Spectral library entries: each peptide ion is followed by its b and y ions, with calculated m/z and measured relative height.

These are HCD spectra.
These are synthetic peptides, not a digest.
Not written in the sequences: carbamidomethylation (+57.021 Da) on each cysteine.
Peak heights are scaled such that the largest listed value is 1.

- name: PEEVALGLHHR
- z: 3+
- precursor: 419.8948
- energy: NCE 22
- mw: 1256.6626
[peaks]
    175.119 <0.26> y1
    225.122 <0.24> y3^2
    227.103 <0.33> b2
    281.664 <0.03> y4^2
    310.175 <0.14> y5^2
    312.178 <0.22> y2
    356.145 <0.14> b3
    366.717 <0.10> y6^2
    402.235 <0.21> y7^2
    449.237 <0.27> y3
    451.770 <0.28> y8^2
    455.214 <0.07> b4
    473.753 <0.12> b9^2
    516.291 <0.83> y9^2
    526.251 <0.18> b5
    542.283 <0.13> b10^2
    562.321 <0.09> y4
    580.812 <1.00> y10^2
    619.342 <0.35> y5
    696.356 <0.13> b7
    732.426 <0.12> y6
    803.464 <0.08> y7

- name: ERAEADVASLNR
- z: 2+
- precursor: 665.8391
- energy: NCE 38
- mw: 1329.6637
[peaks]
    175.119 <0.50> y1
    286.151 <0.19> b2
    289.162 <0.04> y2
    357.188 <0.04> b3
    386.185 <0.03> b7^2
    402.246 <0.04> y3
    486.231 <0.15> b4
    489.278 <0.17> y4
    557.268 <0.03> b5
    560.315 <0.26> y5
    601.318 <0.53> y11^2
    659.383 <0.85> y6
    672.295 <1.00> b6
    771.363 <0.26> b7
    774.410 <0.23> y7
    842.400 <0.22> b8
    845.448 <0.35> y8
    929.432 <0.29> b9
    974.490 <0.26> y9
    1045.527 <0.43> y10
    1156.559 <0.11> b11

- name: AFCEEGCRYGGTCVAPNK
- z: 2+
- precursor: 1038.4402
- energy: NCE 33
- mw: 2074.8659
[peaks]
    147.113 <0.06> y1
    219.113 <0.04> b2
    261.156 <0.25> y2
    358.208 <1.00> y3
    379.143 <0.06> b3
    429.246 <0.23> y4
    508.186 <0.04> b4
    1010.382 <0.06> b8
    1388.536 <0.06> b12
    1548.566 <0.07> b13
    1647.635 <0.11> b14
    1718.672 <0.31> b15

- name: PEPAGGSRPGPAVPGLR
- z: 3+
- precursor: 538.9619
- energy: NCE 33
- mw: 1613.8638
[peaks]
    175.119 <0.03> y1
    221.642 <0.01> y4^2
    227.103 <0.17> b2
    271.176 <0.01> y5^2
    432.259 <0.01> y9^2
    442.277 <0.04> y4
    541.346 <0.01> y5
    553.825 <0.01> y11^2
    582.336 <0.03> y12^2
    610.847 <0.25> y13^2
    646.365 <0.29> y14^2
    694.891 <1.00> y15^2
    759.413 <0.06> y16^2
    849.421 <0.01> b9
    863.510 <0.02> y9

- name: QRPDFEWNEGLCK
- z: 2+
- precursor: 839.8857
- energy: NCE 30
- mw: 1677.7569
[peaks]
    147.113 <0.22> y1
    285.167 <0.27> b2
    307.143 <1.00> y2
    477.249 <0.28> y4
    480.222 <0.12> b7^2
    497.247 <0.40> b4
    606.292 <0.13> y5
    720.334 <0.13> y6
    773.358 <0.18> b6
    906.414 <0.11> y7
    959.437 <0.16> b7
    1035.456 <0.10> y8
    1073.480 <0.17> b8
    1182.525 <0.13> y9
    1202.522 <0.24> b9
    1259.544 <0.37> b10
    1372.628 <0.63> b11
    1394.604 <0.31> y11

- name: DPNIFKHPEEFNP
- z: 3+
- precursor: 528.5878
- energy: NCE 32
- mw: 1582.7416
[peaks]
    116.071 <1.00> y1
    213.087 <0.12> b2
    230.114 <0.01> y2
    327.130 <0.19> b3
    440.214 <0.12> b4
    539.769 <0.08> b9^2
    572.775 <0.01> y9^2
    587.282 <0.04> b5
    604.291 <0.21> b10^2
    629.317 <0.04> y10^2
    677.825 <0.29> b11^2
    686.338 <0.03> y11^2
    734.846 <0.06> b12^2
    734.865 <0.06> y12^2
    852.436 <0.01> b7
    1144.542 <0.01> y9

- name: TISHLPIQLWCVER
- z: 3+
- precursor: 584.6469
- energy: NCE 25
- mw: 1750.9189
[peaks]
    175.119 <0.07> y1
    215.139 <0.08> b2
    220.119 <0.02> b4^2
    282.134 <0.04> y4^2
    304.162 <0.08> y2
    325.187 <0.13> b6^2
    375.174 <0.25> y5^2
    381.729 <0.11> b7^2
    403.230 <0.17> y3
    431.716 <0.14> y6^2
    445.758 <0.50> b8^2
    495.745 <0.08> y7^2
    502.300 <0.23> b9^2
    552.314 <0.24> b5
    563.261 <0.85> y4
    595.340 <0.09> b10^2
    600.813 <0.04> y9^2
    649.367 <0.07> b6
    749.340 <1.00> y5
    762.451 <0.31> b7
    769.401 <0.16> y12^2
    862.424 <0.71> y6
    890.509 <0.45> b8
    990.483 <0.14> y7
    1003.594 <0.42> b9
    1189.673 <0.03> b10
    1200.619 <0.03> y9

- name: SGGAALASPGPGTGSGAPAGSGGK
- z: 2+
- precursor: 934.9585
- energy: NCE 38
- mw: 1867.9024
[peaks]
    145.061 <0.03> b2
    147.113 <0.04> y1
    202.082 <0.18> b3
    204.134 <0.05> y2
    261.156 <0.11> y3
    273.119 <0.27> b4
    344.156 <0.42> b5
    348.188 <0.11> y4
    405.209 <0.22> y5
    457.241 <0.09> b6
    476.246 <0.08> y6
    550.770 <0.07> y14^2
    573.299 <1.00> y7
    579.281 <0.03> y15^2
    615.310 <0.02> b8
    627.807 <0.06> y16^2
    644.336 <0.09> y8
    671.323 <0.01> y17^2
    701.358 <0.13> y9
    788.390 <0.08> y10
    845.411 <0.13> y11
    946.459 <0.05> y12
    1003.480 <0.04> y13
    1100.533 <0.15> y14
    1157.555 <0.11> y15
    1254.607 <0.29> y16
    1341.639 <0.04> y17
    1412.676 <0.01> y18